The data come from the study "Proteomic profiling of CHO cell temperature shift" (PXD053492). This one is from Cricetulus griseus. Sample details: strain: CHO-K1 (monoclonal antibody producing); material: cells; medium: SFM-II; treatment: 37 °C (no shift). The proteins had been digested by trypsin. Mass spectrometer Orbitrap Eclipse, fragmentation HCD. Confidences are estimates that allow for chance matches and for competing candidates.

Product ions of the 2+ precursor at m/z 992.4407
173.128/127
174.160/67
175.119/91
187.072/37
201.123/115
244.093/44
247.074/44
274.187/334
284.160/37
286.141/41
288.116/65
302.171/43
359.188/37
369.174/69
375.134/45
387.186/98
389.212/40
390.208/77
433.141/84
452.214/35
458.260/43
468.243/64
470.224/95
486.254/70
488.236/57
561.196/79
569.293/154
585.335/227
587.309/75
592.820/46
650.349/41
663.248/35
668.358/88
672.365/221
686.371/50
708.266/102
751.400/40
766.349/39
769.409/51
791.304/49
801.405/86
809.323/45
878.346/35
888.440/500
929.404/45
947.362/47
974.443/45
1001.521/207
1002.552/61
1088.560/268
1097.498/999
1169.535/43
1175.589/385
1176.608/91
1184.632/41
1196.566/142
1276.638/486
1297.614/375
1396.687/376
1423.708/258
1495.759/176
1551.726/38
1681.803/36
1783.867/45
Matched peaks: 175.119 y1 +R; 274.187 y2 +V; 389.212 y3 +D; 585.335 y5 +PV; 672.365 y6 +S; 801.405 y7 +E; 888.440 y8 +S; 1001.521 y9 +I; 1088.560 y10 +S; 1175.589 y11 +S; 1276.638 y12 +T; 1423.708 y13 +F; 187.072 b2 +AD; 433.141 b4 +MD; 561.196 b5 +Q; 708.266 b6 +F; 809.323 b7 +T; 791.304 b7-H2O; 878.346 b8-H2O; 173.128 int SI-CO; 201.123 int SI; 244.093 int DQ; 247.074 int DM; 284.160 int SPV; 375.134 int MDQ
Peptide matches:
#1 ADMDQFTSSISESPVDVR (confidence 90%)
PTMs: none | Calculated monoisotopic mass: 1982.8891 Da | Precursor error: -11.2 ppm | Explained intensity: 49% | Cleavages seen: 14 of 17 | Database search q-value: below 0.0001 | Neutral mass: 1982.867 Da | Order not fixed by the main ion series: A1-D2, M3-D4, P14-V15